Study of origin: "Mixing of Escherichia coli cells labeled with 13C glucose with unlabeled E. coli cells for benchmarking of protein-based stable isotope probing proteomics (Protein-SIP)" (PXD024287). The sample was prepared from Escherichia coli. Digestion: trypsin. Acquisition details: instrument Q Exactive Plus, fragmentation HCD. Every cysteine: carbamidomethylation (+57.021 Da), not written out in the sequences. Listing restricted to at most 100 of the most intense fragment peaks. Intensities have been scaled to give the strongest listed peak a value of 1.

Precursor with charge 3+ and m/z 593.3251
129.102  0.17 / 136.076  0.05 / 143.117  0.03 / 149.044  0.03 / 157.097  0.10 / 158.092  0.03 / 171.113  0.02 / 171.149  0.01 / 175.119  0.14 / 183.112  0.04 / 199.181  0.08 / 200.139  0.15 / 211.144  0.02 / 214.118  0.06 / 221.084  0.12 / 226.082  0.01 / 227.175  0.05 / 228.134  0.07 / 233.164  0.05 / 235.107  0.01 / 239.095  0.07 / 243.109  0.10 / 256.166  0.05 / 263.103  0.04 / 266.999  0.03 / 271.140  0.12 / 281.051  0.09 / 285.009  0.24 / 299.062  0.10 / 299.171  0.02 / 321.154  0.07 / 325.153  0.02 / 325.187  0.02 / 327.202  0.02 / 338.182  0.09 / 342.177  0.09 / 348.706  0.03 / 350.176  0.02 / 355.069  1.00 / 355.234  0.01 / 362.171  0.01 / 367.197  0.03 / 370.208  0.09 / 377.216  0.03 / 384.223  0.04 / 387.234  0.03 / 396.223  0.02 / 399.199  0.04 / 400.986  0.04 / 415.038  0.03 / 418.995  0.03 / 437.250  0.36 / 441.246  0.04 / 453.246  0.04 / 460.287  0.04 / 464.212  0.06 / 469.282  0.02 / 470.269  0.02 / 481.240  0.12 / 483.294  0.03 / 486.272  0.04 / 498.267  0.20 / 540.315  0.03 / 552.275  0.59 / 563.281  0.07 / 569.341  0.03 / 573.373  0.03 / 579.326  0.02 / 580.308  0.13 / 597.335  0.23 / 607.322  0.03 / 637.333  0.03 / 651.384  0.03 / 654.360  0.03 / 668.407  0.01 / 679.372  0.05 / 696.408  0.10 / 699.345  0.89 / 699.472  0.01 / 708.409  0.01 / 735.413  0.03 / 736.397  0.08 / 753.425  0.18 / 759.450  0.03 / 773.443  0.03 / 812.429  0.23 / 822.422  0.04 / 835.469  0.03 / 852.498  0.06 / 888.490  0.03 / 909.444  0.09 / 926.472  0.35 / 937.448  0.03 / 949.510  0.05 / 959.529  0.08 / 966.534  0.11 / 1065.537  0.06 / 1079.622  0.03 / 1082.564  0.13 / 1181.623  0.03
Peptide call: VGVNQVVGVNLFDVYR
Est. probability: 0.99
Mods: none; Chemical formula: C81H128N22O23; Backbone bonds with an ion: 14 of 15; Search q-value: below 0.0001; From protein: Phenylalanine--tRNA ligase beta subunit (pheT, Q8XE32); Protein positions: 730-745; Taxon: Escherichia coli
Ions assigned: 699.345 [y5], 552.275 [y4], 437.250 [y3], 926.472 [y7], 812.429 [y6], 597.335 [b6], 498.267 [b5], 753.425 [b8], 129.102 [a2], 200.139 [int(QV-CO)], 175.119 [y1], 1082.564 [y9], 580.308 [b6-NH3], 271.140 [int(GVN)], 481.240 [b5-NH3], 966.534 [b10], 696.408 [b7], 243.109 [int(NQ)], 157.097 [b2], 909.444 [y7-NH3], 342.177 [int(VNQ)], 370.208 [b4], 338.182 [y2], 736.397 [b8-NH3], 321.154 [y2-NH3], 228.134 [int(QV)], 1065.537 [y9-NH3], 852.498 [b9], 214.118 [int(VN)], 136.076 [Imm-Y], 679.372 [b7-NH3], 256.166 [b3], 949.510 [b10-NH3], 384.223 [int(QVVG)], 441.246 [int(VNQV)], 263.103 [int(FD)], 399.199 [int(GVNQ)], 1181.623 [y10], 735.413 [b8-H2O], 569.341 [a6], 835.469 [b9-NH3], 158.092 [y1-NH3], 1079.622 [b11], 350.176 [y5^2], 470.269 [a5], 327.202 [int(QVV)], 579.326 [b6-H2O], 355.234 [int(VVGV)], 362.171 [int(FDV)], 668.407 [a7], 235.107 [int(FD-CO)]